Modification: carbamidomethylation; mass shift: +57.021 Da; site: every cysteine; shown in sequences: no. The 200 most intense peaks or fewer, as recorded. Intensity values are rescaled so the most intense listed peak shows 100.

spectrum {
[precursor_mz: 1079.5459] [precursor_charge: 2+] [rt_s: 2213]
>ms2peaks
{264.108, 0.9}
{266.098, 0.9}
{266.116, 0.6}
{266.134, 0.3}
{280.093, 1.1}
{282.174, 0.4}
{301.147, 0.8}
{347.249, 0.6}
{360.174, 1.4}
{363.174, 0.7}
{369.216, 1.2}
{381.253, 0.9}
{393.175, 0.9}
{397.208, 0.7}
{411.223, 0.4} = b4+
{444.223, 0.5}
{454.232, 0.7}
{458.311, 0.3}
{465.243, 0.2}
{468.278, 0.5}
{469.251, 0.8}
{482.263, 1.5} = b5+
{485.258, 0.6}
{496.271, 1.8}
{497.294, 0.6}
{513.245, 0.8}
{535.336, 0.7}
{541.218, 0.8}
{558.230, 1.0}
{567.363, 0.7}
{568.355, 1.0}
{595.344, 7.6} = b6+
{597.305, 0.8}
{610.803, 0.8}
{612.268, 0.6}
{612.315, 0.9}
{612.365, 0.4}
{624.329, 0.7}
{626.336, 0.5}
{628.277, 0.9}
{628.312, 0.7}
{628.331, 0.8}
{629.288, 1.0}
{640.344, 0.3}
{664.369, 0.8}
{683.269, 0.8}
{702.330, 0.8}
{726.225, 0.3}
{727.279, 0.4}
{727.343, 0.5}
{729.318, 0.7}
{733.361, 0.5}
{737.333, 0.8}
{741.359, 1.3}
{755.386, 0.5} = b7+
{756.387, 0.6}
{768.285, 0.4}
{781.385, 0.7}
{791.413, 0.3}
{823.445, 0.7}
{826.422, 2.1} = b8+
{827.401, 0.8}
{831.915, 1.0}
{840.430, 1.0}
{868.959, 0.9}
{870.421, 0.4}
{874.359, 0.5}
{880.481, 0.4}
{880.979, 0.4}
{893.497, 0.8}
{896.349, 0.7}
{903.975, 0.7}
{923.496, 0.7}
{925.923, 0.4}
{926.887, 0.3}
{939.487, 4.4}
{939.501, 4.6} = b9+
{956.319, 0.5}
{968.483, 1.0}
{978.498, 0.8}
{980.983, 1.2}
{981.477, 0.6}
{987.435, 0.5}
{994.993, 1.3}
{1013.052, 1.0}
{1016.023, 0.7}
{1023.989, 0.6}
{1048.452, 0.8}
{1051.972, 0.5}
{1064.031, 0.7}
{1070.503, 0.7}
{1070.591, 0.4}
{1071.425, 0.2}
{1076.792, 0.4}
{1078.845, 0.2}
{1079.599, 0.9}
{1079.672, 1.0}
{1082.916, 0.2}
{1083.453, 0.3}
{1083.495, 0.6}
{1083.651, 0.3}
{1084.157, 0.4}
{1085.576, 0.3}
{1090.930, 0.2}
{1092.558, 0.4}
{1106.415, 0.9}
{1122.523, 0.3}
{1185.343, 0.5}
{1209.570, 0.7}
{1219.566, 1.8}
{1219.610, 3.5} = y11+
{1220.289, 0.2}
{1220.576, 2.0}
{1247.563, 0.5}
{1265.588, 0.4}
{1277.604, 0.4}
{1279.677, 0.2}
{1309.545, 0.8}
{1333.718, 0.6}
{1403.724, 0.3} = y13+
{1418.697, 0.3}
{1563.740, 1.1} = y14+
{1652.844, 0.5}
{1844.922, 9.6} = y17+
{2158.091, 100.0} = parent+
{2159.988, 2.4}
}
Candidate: VVDPAICALPEDAQADFAKK
Conf.: 90%
Calculated monoisotopic mass: 2157.0776 Da
Precursor error: -0.2 ppm
Share of listed intensity explained: 61%
Organism: Caulobacter vibrioides
Neutral mass: 2157.077 Da
Stretches of unproven order: V1-D3, P10-K20

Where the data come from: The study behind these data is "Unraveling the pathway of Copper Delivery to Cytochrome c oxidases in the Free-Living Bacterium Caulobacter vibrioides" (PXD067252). The sample was prepared from Caulobacter vibrioides NA1000. Recorded for this sample: strain: NA1000; material: whole cells. The protease used was trypsin. The instrument was timsTOF Pro.